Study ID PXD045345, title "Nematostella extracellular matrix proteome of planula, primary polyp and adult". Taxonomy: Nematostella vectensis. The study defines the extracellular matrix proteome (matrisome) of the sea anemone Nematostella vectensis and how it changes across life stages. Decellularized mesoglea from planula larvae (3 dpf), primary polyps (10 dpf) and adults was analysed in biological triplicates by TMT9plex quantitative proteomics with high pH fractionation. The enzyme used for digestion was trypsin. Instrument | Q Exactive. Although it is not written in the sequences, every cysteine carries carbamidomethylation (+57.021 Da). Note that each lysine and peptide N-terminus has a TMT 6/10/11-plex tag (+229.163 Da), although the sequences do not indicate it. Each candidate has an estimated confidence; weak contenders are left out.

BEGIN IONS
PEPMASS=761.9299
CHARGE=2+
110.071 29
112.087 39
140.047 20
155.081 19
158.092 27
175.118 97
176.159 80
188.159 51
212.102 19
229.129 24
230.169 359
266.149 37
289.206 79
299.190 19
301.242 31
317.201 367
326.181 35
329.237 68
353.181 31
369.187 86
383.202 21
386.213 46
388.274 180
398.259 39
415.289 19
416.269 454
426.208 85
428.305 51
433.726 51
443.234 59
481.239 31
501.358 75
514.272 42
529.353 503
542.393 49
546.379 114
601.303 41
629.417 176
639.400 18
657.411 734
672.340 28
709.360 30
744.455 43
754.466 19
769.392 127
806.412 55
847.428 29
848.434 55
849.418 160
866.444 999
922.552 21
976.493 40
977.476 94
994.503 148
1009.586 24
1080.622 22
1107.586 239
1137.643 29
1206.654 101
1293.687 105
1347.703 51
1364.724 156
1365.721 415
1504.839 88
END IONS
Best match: SVLQPPASAGPGGR
Assignment confidence: 99%
Backbone bonds with an ion: 11 of 13
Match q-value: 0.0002
Peak identities:
| m/z | ion |
|---|---|
| 112.087 | immonium R-NH3 |
| 155.081 | internal GP |
| 158.092 | y1-NH3 |
| 175.118 | y1 |
| 212.102 | internal GPG |
| 230.169 | whole tag |
| 266.149 | internal PPA |
| 289.206 | a1 |
| 317.201 | b1 |
| 353.181 | internal PPAS |
| 369.187 | y4-NH3 |
| 386.213 | y4 |
| 388.274 | a2 |
| 398.259 | b2-H2O |
| 416.269 | b2 |
| 426.208 | y5-NH3 |
| 433.726 | y10²⁺ |
| 443.234 | y5 |
| 481.239 | internal PPASAG |
| 501.358 | a3 |
| 514.272 | y6 |
| 529.353 | b3 |
| 601.303 | y7 |
| 629.417 | a4 |
| 639.400 | b4-H2O |
| 657.411 | b4 |
| 672.340 | y8 |
| 754.466 | b5 |
| 769.392 | y9 |
| 848.434 | y10-H2O |
| 849.418 | y10-NH3 |
| 866.444 | y10 |
| 922.552 | b7 |
| 976.493 | y11-H2O |
| 977.476 | y11-NH3 |
| 994.503 | y11 |
| 1009.586 | b8 |
| 1080.622 | b9 |
| 1107.586 | y12 |
| 1137.643 | b10 |
| 1206.654 | y13 |